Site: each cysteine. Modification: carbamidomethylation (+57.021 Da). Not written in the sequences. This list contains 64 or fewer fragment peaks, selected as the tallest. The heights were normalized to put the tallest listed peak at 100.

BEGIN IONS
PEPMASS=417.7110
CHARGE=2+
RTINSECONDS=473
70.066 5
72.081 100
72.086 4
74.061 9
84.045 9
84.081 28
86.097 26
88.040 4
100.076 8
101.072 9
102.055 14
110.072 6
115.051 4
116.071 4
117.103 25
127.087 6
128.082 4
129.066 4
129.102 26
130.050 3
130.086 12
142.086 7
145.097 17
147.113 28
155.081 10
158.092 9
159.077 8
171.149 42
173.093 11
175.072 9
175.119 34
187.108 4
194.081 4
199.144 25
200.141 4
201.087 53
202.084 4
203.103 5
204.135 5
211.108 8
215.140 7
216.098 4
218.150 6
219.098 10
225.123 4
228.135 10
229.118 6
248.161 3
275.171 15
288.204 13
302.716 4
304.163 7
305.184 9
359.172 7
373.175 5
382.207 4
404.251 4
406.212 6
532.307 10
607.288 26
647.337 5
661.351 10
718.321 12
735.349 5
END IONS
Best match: VQSNMGAK (prob. 0.99)
Chemical formula: C33H59N11O12S
Intensity explained: 40%
Cleavages seen: 6 of 7
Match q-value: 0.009
Taxon: Caenorhabditis elegans
Observed mass: 833.407 Da
Fragment annotation:
72.08,imm(V)
84.08,imm(K-NH3)
147.11,y1
129.10,y1-H2O
607.29,y6
275.17,y3
718.32,y7-NH3
130.09,y1-NH3
228.14,b2
101.07,imm(Q)
84.05,imm(Q-NH3)
211.11,b2-NH3
359.17,y7-H2O^2
406.21,y4
218.15,y2
735.35,y7
200.14,a2

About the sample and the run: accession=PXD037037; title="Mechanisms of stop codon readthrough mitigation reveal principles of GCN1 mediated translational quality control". The study's record names Caenorhabditis elegans and Homo sapiens. Digested with trypsin. Fragmentation: HCD; instrument: Q Exactive HF.